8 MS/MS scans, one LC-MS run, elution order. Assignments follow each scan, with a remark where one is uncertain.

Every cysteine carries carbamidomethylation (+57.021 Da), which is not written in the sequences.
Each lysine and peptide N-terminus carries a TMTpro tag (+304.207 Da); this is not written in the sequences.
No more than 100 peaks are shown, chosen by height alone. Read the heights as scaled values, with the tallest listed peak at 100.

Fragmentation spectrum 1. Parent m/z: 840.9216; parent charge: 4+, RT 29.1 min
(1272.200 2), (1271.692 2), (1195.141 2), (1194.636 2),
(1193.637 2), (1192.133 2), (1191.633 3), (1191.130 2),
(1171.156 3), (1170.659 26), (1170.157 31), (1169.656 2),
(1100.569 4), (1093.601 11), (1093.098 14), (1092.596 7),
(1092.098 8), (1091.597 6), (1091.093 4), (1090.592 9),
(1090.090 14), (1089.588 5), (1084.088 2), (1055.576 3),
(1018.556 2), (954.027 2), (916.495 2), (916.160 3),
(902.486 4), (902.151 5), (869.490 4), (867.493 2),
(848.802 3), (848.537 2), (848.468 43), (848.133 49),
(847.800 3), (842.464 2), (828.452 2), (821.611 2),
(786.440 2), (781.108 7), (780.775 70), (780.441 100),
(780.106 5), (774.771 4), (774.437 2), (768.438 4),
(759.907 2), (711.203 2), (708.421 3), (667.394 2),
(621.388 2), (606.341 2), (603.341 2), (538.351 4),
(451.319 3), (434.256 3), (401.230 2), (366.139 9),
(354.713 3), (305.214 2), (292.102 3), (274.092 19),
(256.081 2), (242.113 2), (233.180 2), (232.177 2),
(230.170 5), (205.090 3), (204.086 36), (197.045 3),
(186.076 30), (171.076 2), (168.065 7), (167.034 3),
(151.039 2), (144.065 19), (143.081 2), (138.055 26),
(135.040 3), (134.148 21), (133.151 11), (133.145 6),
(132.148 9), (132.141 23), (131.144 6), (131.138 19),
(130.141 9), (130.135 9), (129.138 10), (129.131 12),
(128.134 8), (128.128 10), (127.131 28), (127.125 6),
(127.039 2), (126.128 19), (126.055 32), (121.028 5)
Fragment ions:
- 451.319: y1 +K
- 538.351: y2 +S
- 667.394: y3 +E
- 768.438: y4 +T
- 869.490: y5 +T
- 867.493: y10(2+)
- 434.256: b1 +E
- 606.341: b3 +TA
- 786.440: b9(2+)
- 828.452: b10-NH3(2+)
- 138.055: ox HexNAc fragment
- 144.065: ox HexNAc fragment
- 168.065: ox HexNAc-2H2O
- 186.076: ox HexNAc-H2O
- 204.086: ox HexNAc
- 274.092: ox NeuAc-H2O
- 292.102: ox NeuAc
- 366.139: ox HexHexNAc
- 780.441: Y0(3+)
- 848.133: Y1(3+)
- 1170.157: Y0(2+)
- 1271.692: Y1(2+)
- 305.214: tag ion
- 126.128: tag reporter
- 127.125: tag reporter
- 127.131: tag reporter
- 128.128: tag reporter
- 128.134: tag reporter
- 129.131: tag reporter
- 129.138: tag reporter
- 130.135: tag reporter
- 130.141: tag reporter
- 131.138: tag reporter
- 131.144: tag reporter
- 132.141: tag reporter
- 132.148: tag reporter
- 133.145: tag reporter
- 133.151: tag reporter
- 134.148: tag reporter
- 205.090: ox HexNAc iso1
- 780.775: Y0(3+) iso1
- 781.108: Y0(3+) iso2
- 848.468: Y1(3+) iso1
- 848.802: Y1(3+) iso2
- 1170.659: Y0(2+) iso1
- 1171.156: Y0(2+) iso2
- 1272.200: Y1(2+) iso1
Candidates, best first: {"ETATTTEKTTESK plus O-linked sugar of composition HexNAc2Hex2NeuAc1 (+1021.360 Da), site not determined": "good"}

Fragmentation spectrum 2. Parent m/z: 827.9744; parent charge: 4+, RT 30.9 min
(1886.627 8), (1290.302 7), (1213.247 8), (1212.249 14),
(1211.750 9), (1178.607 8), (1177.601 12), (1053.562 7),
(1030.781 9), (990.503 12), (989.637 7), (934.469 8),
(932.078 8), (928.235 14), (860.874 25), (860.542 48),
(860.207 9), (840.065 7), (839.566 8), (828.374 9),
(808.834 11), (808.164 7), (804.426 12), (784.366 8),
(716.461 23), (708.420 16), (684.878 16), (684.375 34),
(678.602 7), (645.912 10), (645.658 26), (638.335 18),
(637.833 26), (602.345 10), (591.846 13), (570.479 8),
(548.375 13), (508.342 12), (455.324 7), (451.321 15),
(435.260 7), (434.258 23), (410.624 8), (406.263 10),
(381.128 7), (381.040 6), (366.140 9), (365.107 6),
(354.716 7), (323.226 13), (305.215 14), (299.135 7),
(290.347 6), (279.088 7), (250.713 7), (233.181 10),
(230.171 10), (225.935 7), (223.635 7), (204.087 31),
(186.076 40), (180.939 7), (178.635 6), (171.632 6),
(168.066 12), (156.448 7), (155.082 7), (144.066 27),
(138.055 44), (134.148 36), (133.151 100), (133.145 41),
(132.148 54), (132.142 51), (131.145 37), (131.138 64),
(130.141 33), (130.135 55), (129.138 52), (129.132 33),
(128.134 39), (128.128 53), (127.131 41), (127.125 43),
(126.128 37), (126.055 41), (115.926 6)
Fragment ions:
- 451.321: y1 +K
- 548.375: y2 +P
- 716.461: y4 +PA
- 839.566: y7(2+) +PKK
- 434.258: b1 +E
- 602.345: b3 +PA
- 932.078: b9(2+)
- 406.263: a1
- 138.055: ox HexNAc fragment
- 144.066: ox HexNAc fragment
- 168.066: ox HexNAc-2H2O
- 186.076: ox HexNAc-H2O
- 204.087: ox HexNAc
- 366.140: ox HexHexNAc
- 860.207: Y0(3+)
- 305.215: tag ion
- 126.128: tag reporter
- 127.125: tag reporter
- 127.131: tag reporter
- 128.128: tag reporter
- 128.134: tag reporter
- 129.132: tag reporter
- 129.138: tag reporter
- 130.135: tag reporter
- 130.141: tag reporter
- 131.138: tag reporter
- 131.145: tag reporter
- 132.142: tag reporter
- 132.148: tag reporter
- 133.145: tag reporter
- 133.151: tag reporter
- 134.148: tag reporter
- 435.260: b1 iso1
- 840.065: y7(2+) iso1
Candidates, best first: {"EPAPTTPKKPAPK with O-linked sugar of composition HexNAc2Hex2 (+730.264 Da) (unlocalised)": "good"}

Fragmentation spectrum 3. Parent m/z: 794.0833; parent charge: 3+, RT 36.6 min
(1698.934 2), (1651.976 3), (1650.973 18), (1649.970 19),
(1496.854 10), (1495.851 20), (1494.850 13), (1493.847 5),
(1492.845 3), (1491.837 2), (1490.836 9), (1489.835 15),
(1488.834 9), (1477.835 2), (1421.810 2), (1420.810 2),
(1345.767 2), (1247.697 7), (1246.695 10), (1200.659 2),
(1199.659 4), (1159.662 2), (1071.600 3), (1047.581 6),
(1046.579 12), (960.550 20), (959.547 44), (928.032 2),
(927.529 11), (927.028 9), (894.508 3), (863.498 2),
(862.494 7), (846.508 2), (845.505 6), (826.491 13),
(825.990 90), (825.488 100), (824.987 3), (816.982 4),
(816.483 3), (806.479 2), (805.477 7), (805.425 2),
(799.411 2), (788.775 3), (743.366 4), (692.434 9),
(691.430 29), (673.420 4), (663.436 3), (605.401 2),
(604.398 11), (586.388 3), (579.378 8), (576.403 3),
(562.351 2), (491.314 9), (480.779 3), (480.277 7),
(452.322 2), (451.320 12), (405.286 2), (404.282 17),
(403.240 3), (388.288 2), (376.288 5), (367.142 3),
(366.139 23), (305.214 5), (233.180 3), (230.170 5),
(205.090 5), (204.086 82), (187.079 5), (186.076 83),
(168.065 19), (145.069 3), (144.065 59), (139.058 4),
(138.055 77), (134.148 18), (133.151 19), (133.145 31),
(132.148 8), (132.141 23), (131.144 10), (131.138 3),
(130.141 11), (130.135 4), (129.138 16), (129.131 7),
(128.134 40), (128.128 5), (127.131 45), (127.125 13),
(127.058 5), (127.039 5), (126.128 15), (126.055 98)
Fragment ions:
- 451.320: y1 +K
- 579.378: y2 +Q
- 805.477: y4 +PE
- 403.240: y4(2+)
- 862.494: y5 +G
- 959.547: y6 +P
- 480.277: y6(2+)
- 1046.579: y7 +S
- 1159.662: y8 +L
- 1246.695: y9 +S
- 404.282: b1 +V
- 491.314: b2 +S
- 604.398: b3 +L
- 691.430: b4 +S
- 845.505: b6 +PG
- 1071.600: b8 +PE
- 1199.659: b9 +Q
- 562.351: y2-NH3
- 586.388: b3-H2O
- 673.420: b4-H2O
- 376.288: a1
- 576.403: a3
- 663.436: a4
- 138.055: ox HexNAc fragment
- 144.065: ox HexNAc fragment
- 168.065: ox HexNAc-2H2O
- 186.076: ox HexNAc-H2O
- 204.086: ox HexNAc
- 366.139: ox HexHexNAc
- 825.488: Y0(2+)
- 927.028: Y1(2+)
- 1649.970: Y0
- 305.214: tag ion
- 126.128: tag reporter
- 127.125: tag reporter
- 127.131: tag reporter
- 128.128: tag reporter
- 128.134: tag reporter
- 129.131: tag reporter
- 129.138: tag reporter
- 130.135: tag reporter
- 130.141: tag reporter
- 131.138: tag reporter
- 131.144: tag reporter
- 132.141: tag reporter
- 132.148: tag reporter
- 133.145: tag reporter
- 133.151: tag reporter
- 134.148: tag reporter
- 139.058: ox HexNAc fragment iso1
- 145.069: ox HexNAc fragment iso1
- 187.079: ox HexNAc-H2O iso1
- 205.090: ox HexNAc iso1
- 367.142: ox HexHexNAc iso1
- 405.286: b1 iso1
- 452.322: y1 iso1
- 480.779: y6(2+) iso1
- 605.401: b3 iso1
- 692.434: b4 iso1
- 806.479: y4 iso1
- 825.990: Y0(2+) iso1
- 826.491: Y0(2+) iso2
- 846.508: b6 iso1
- 863.498: y5 iso1
- 927.529: Y1(2+) iso1
- 928.032: Y1(2+) iso2
- 960.550: y6 iso1
- 1047.581: y7 iso1
- 1200.659: b9 iso1
- 1247.697: y9 iso1
- 1650.973: Y0 iso1
- 1651.976: Y0 iso2
Candidates, best first: {"VSLSPGPEQK with O-linked sugar of composition HexNAc2Hex2 (+730.264 Da) (unlocalised)": "good"}

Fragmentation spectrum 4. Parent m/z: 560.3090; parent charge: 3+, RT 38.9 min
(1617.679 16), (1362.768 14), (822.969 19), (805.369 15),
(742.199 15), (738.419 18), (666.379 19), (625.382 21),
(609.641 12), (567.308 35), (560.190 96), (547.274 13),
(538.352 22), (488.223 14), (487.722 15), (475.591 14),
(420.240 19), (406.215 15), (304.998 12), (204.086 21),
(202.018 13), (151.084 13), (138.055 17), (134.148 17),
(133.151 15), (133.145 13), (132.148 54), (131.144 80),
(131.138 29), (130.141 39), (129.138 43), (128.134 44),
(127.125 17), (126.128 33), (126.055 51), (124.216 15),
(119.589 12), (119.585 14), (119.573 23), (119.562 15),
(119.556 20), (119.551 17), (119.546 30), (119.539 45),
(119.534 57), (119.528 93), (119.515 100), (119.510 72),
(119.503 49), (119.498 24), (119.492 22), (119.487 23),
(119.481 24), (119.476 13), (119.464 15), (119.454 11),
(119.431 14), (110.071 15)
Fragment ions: none
Candidates, best first: no peptide assigned

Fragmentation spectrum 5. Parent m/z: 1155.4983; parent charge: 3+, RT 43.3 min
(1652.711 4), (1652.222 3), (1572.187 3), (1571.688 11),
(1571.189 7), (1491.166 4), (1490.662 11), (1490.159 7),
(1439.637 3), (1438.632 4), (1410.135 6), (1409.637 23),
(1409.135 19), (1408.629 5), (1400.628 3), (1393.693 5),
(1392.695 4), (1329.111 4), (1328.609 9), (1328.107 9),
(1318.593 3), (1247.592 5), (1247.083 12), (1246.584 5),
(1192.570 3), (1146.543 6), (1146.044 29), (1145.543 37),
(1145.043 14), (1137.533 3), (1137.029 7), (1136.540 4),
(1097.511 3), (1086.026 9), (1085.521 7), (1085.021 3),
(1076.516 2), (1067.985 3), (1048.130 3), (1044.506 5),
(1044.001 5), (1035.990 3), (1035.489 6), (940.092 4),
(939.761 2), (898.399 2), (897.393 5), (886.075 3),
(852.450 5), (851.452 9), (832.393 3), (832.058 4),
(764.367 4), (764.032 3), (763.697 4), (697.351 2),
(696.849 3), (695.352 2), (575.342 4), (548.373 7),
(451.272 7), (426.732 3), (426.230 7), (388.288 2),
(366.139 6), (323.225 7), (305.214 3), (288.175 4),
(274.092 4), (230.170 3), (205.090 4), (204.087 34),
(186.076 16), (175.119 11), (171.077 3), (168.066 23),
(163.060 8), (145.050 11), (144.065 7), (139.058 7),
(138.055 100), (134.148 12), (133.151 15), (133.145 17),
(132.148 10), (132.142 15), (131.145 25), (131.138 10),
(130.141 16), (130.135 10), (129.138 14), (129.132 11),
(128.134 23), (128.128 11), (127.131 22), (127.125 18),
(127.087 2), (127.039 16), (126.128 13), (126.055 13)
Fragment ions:
- 175.119: y1 +R
- 575.342: y4 +PFR
- 288.175: y4(2+)
- 851.452: y6 +FE
- 426.230: y6(2+)
- 1192.570: y9 +PED
- 1392.695: y11 +TV
- 696.849: y11(2+)
- 138.055: ox HexNAc fragment
- 144.065: ox HexNAc fragment
- 168.066: ox HexNAc-2H2O
- 186.076: ox HexNAc-H2O
- 204.087: ox HexNAc
- 366.139: ox HexHexNAc
- 763.697: Y1(3+)
- 1145.043: Y1(2+)
- 1246.584: Y2(2+)
- 1408.629: Y4(2+)
- 305.214: tag ion
- 126.128: tag reporter
- 127.125: tag reporter
- 127.131: tag reporter
- 128.128: tag reporter
- 128.134: tag reporter
- 129.132: tag reporter
- 129.138: tag reporter
- 130.135: tag reporter
- 130.141: tag reporter
- 131.138: tag reporter
- 131.145: tag reporter
- 132.142: tag reporter
- 132.148: tag reporter
- 133.145: tag reporter
- 133.151: tag reporter
- 134.148: tag reporter
- 139.058: ox HexNAc fragment iso1
- 205.090: ox HexNAc iso1
- 426.732: y6(2+) iso1
- 697.351: y11(2+) iso1
- 764.032: Y1(3+) iso1
- 764.367: Y1(3+) iso2
- 852.450: y6 iso1
- 1145.543: Y1(2+) iso1
- 1146.044: Y1(2+) iso2
- 1146.543: Y1(2+) iso3
- 1247.083: Y2(2+) iso1
- 1247.592: Y2(2+) iso2
- 1393.693: y11 iso1
Candidates, best first: {"CNDTVPEDFEPFRR with an N-glycan of about 1378 Da, composition not settled": "good"}

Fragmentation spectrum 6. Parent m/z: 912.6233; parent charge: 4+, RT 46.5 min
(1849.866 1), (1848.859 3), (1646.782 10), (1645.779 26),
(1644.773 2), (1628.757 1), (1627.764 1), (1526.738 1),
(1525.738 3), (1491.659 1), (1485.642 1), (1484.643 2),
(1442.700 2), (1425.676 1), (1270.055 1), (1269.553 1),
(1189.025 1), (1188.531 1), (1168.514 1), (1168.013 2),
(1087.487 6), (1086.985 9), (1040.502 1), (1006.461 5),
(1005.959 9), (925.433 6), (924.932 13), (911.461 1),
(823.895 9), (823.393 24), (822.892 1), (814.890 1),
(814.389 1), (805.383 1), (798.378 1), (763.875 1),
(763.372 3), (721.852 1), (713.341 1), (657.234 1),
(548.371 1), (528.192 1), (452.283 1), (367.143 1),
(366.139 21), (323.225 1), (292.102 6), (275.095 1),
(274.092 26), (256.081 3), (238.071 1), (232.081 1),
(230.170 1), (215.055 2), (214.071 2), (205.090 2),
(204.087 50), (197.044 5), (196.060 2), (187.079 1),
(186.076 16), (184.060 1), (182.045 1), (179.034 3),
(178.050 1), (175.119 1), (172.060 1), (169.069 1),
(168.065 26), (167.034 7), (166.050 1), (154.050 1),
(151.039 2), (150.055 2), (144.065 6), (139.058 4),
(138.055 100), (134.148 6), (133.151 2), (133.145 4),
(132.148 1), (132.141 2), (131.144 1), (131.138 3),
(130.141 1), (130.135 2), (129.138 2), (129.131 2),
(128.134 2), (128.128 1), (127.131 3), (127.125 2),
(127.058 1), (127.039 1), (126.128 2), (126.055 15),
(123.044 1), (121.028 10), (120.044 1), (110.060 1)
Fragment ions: none
Candidates, best first: no reliable match

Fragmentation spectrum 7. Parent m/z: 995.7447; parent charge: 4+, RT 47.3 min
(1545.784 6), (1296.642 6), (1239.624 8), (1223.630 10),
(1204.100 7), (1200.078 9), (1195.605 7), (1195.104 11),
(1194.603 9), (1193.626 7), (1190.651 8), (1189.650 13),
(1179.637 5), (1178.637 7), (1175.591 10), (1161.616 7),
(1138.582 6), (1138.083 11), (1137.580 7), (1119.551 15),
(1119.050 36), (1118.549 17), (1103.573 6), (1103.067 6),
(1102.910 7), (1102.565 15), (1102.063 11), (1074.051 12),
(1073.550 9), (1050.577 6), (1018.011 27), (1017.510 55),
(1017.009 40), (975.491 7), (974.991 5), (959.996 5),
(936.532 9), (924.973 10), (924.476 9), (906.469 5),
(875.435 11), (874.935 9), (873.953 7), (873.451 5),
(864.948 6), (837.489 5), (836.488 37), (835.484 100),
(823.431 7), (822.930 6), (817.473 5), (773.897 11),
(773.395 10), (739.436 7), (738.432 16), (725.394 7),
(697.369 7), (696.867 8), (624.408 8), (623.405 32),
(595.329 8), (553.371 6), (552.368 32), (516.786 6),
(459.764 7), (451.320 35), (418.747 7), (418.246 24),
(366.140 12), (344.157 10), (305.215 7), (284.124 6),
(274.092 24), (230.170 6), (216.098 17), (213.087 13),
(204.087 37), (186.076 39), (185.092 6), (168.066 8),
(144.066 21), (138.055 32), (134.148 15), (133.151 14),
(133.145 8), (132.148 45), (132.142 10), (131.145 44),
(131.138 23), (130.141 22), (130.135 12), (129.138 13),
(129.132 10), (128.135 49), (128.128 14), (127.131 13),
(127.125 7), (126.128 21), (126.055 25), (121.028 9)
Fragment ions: none
Candidates, best first: unassigned

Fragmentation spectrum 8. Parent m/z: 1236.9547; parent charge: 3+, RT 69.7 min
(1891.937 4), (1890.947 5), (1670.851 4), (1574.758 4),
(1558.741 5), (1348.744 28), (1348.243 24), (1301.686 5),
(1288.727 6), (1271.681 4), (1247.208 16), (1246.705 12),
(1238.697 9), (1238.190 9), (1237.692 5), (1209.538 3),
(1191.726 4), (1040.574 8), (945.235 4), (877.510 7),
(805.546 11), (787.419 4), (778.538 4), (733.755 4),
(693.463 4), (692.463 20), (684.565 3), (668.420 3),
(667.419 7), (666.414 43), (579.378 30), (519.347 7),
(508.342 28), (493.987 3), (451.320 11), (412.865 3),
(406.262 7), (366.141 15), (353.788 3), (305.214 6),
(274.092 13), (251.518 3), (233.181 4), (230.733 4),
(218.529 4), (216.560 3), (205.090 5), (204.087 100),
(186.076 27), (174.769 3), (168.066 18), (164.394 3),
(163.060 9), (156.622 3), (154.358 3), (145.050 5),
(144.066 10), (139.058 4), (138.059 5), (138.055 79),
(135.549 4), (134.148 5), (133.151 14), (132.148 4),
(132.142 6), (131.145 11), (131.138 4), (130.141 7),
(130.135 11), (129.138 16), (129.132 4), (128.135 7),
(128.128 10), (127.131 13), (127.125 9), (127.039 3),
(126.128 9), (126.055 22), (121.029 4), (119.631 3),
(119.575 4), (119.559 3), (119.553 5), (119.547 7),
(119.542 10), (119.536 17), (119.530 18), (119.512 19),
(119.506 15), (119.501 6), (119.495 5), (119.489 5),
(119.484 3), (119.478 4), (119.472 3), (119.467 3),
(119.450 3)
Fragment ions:
- 451.320: y1 +K
- 508.342: y2 +G
- 579.378: y3 +A
- 692.463: y4 +I
- 805.546: y5 +I
- 1191.726: y9
- 406.262: b1 +T
- 519.347: b2 +L
- 666.414: b3 +F
- 877.510: b5 +PN
- 1040.574: b6 +Y
- 1301.686: b8 +FN
- 1670.851: b12-NH3
- 138.055: ox HexNAc fragment
- 144.066: ox HexNAc fragment
- 168.066: ox HexNAc-2H2O
- 186.076: ox HexNAc-H2O
- 204.087: ox HexNAc
- 366.141: ox HexHexNAc
- 1246.705: Y0(2+)
- 1348.243: Y1(2+)
- 305.214: tag ion
- 126.128: tag reporter
- 127.125: tag reporter
- 127.131: tag reporter
- 128.128: tag reporter
- 128.135: tag reporter
- 129.132: tag reporter
- 129.138: tag reporter
- 130.135: tag reporter
- 130.141: tag reporter
- 131.138: tag reporter
- 131.145: tag reporter
- 132.142: tag reporter
- 132.148: tag reporter
- 133.151: tag reporter
- 134.148: tag reporter
- 139.058: ox HexNAc fragment iso1
- 205.090: ox HexNAc iso1
- 667.419: b3 iso1
- 668.420: b3 iso2
- 693.463: y4 iso1
- 1247.208: Y0(2+) iso1
- 1348.744: Y1(2+) iso1
Candidates, best first: {"TLFPNYFN[Glycan:HexNAc2Hex5]GSEIIIAGK": "good"}
Mods: an N-glycan of composition HexNAc2Hex5 on N8
Organism: Homo sapiens

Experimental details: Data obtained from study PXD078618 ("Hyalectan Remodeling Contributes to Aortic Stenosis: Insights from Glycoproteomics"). The sample was taken from Homo sapiens. Conditions of this sample: material: aortic valve leaflet; extract: guanidine HCl extract, glycopeptide enriched (HILIC-Z); multiplexed groups: control valve, noncalcified and calcified regions of diseased valve, pooled reference. Cleavage enzyme: trypsin. Instrument used: Orbitrap Ascend. Fragmentation used: HCD.